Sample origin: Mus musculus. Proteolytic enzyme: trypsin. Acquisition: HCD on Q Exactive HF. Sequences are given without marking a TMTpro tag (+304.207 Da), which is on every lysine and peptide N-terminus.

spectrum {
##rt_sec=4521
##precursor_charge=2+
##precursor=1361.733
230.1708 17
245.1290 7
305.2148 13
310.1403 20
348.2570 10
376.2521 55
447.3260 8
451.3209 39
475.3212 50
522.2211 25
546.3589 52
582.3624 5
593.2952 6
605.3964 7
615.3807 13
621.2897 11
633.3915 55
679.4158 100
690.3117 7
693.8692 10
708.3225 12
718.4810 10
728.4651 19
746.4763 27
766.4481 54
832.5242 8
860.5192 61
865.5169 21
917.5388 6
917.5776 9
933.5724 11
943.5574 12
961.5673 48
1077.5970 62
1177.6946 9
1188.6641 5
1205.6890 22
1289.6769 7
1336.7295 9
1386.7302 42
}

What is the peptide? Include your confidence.
AVASLNTPFMPPDPDVSPMK, 0.99

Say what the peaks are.
451.3209 y1
582.3624 y2
679.4158 y3
766.4481 y4
865.5169 y5
1077.5970 y7
1289.6769 y9
1386.7302 y10
693.8692 y10^2
376.2521 b1
475.3212 b2
546.3589 b3
633.3915 b4
746.4763 b5
860.5192 b6
961.5673 b7
1205.6890 b9
1336.7295 b10
615.3807 b4-H2O
728.4651 b5-H2O
943.5574 b7-H2O
1188.6641 b9-NH3
348.2570 a1
447.3260 a2
605.3964 a4
718.4810 a5
832.5242 a6
933.5724 a7
1177.6946 a9
245.1290 PF internal
310.1403 PPD internal
522.2211 PPDPD internal
621.2897 PPDPDV internal
305.2148 tag ion